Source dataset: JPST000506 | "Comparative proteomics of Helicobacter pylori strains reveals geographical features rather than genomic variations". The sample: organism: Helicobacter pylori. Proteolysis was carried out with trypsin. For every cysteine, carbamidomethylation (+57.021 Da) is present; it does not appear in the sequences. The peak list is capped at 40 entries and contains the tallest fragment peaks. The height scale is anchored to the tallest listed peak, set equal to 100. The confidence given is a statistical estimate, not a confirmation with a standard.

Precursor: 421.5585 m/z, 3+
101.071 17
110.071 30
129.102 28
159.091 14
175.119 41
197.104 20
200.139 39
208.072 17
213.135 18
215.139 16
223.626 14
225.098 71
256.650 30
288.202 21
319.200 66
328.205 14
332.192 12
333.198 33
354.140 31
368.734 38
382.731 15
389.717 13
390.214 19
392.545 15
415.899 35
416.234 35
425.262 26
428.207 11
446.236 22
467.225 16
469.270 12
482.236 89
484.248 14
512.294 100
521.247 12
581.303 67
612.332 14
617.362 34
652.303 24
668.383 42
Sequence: SHELQGVSHIR (70%); or SHEIQGVSHIR (25%)
Observed mass: 1261.654 Da
Fragment ions, taking the likeliest candidate:
- 512.294: y4
- 225.098: b2
- 668.383: y6
- 175.119: y1
- 354.140: b3
- 110.071: imm H
- 256.650: y4++
- 425.262: y3
- 652.303: b6
- 288.202: y2
- 197.104: a2
- 390.214: y7-NH3++
- 213.135: y3++
- 101.071: imm Q
- 467.225: b4
- 392.545: y10+++
- 389.717: y7-H2O++